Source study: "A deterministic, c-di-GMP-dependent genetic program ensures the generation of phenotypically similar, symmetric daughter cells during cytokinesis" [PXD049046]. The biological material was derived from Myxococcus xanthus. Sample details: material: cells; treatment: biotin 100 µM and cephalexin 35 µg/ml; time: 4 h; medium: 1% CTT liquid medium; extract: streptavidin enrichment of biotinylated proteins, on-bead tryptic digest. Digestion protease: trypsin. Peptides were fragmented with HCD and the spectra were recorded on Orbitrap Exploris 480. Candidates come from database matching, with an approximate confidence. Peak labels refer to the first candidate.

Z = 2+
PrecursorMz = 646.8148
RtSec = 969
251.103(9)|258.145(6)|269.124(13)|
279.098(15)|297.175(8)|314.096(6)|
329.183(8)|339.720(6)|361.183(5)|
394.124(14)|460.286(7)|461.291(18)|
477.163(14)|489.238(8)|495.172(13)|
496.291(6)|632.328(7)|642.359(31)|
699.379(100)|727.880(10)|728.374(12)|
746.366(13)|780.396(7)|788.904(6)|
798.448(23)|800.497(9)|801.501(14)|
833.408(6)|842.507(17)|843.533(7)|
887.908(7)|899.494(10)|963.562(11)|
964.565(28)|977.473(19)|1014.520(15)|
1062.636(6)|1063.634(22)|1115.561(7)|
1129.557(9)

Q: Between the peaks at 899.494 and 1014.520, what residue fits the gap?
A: The distance between the peaks is 115.026, which fits the residue mass of aspartate (D), 115.027.

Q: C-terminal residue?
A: R = arginine.

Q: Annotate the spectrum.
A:
y3 +EGR 361.183
y6 +PAL 642.359
y7 +G 699.379
y8 +V 798.448
y9 +T 899.494
y10 +D 1014.520
y11 +D 1129.557
b2 +YD 279.098
b3 +D 394.124
b4 +T 495.172
b4-H2O 477.163
a2 251.103
internal TVG 258.145

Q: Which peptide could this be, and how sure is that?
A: YDDTVGPALEGR
Match confidence: strong

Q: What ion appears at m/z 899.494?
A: At m/z 899.494: y9, corresponding to the last 9 residues (TVGPALEGR), charge 1+.

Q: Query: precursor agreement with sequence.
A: The error is +8.2 ppm relative to the theoretical m/z of 646.8095.

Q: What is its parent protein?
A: Isoleucine--tRNA ligase (ileS, A0AAE6FV03), residues 391 to 402.